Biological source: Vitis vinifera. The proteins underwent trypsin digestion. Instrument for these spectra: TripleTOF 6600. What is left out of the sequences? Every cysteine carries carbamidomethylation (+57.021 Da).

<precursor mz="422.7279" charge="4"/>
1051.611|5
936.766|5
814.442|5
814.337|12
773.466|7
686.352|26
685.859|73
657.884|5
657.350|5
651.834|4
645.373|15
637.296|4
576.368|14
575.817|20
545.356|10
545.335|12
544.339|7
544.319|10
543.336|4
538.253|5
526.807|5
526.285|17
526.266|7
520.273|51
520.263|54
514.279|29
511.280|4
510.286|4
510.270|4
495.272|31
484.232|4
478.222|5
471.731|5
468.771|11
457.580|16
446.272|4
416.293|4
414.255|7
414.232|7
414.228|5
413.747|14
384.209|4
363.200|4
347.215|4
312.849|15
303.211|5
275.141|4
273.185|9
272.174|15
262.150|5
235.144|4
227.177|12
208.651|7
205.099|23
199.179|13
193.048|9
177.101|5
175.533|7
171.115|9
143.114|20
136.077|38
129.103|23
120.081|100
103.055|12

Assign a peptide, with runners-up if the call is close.
FGLGYVDYKNDLKR
Assignment confidence: 99%

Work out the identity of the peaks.
303.21: y2 | 416.29: y3 | 208.65: y3^2+ | 645.37: y5 | 773.47: y6 | 468.77: y7^2+ | 312.85: y7^3+ | 526.29: y8^2+ | 575.82: y9^2+ | 384.21: y9^3+ | 657.35: y10^2+ | 685.86: y11^2+ | 457.58: y11^3+ | 495.27: y12^3+ | 514.28: y13^3+ | 205.10: b2 | 520.26: b5-18 | 177.10: a2 | 171.12: internal-GL | 120.08: imm(F) | 136.08: imm(Y) | 686.35: y11^2+ iso1